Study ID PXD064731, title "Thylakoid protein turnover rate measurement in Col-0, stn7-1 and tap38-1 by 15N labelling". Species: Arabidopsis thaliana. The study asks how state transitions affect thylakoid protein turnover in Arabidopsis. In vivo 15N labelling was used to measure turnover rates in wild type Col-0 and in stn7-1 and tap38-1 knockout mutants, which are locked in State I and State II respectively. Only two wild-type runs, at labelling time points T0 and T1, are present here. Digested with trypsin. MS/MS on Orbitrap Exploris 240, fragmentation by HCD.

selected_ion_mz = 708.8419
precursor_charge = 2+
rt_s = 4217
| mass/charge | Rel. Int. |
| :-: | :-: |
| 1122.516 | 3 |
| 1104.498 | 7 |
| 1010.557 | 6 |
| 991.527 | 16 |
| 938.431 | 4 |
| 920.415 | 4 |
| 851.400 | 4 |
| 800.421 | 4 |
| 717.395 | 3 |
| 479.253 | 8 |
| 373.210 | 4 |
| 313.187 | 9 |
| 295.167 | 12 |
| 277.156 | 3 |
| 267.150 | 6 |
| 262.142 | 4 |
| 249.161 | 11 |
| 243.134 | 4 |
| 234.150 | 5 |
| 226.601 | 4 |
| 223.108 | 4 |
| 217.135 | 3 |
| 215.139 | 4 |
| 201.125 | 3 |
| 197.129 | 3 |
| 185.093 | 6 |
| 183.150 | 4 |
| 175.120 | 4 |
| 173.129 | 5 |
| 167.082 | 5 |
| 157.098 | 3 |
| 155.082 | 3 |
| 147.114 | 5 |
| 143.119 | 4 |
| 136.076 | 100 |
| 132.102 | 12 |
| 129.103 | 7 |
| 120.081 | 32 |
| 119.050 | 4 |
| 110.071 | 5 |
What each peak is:
y1 +L: 132.102
y2 +Y: 295.167
y4 +PS: 479.253
b2 +YL: 277.156
b8: 851.400
b9 +S: 938.431
b11 +PS: 1122.516
b9-H2O: 920.415
b11-H2O: 1104.498
a2: 249.161
int. GP: 155.082
int. SP-CO: 157.098
int. SP-H2O: 167.082
int. SP: 185.093
F immonium: 120.081
Y immonium: 136.076
Best candidate: YLGPFSGESPSYL
Posterior probability: 80%
Runners-up: nothing close
Neutral mass: 1415.669 Da